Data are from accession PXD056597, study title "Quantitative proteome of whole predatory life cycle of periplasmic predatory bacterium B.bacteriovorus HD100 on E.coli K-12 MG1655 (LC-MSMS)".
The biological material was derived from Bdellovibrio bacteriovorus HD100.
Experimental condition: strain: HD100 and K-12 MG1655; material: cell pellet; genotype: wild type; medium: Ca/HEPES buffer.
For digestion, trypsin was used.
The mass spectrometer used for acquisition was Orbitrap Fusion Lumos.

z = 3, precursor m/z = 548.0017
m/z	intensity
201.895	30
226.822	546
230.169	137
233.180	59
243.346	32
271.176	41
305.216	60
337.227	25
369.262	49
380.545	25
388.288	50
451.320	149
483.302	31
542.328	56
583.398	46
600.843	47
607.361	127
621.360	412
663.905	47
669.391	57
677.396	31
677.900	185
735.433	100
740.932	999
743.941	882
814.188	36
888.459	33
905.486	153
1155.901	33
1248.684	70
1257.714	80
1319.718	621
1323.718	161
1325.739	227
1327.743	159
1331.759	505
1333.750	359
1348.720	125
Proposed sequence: (tmtpro)-K(tmtpro)NGGEFILR
Confidence: 95%
Modifications: a TMTpro tag on the N-terminus and a TMTpro tag on K1; Formula: C62[13C]14H126N16[15N]4O19; Monoisotopic mass: 1640.9859 Da; Error: -1.6 ppm; Cleavages seen: 4 of 8; Protein's organism: Bdellovibrio bacteriovorus; Neutral mass: 1640.983 Da
Fragment matches: [(271.176, "y2-NH3"), (305.216, "cleaved tag"), (369.262, "b1 2+"), (483.302, "b4 2+"), (542.328, "parent-NH3 3+"), (621.360, "b6 2+"), (669.391, "b7-NH3 2+"), (677.396, "y5"), (677.900, "b7 2+"), (888.459, "y8-NH3"), (905.486, "y8")]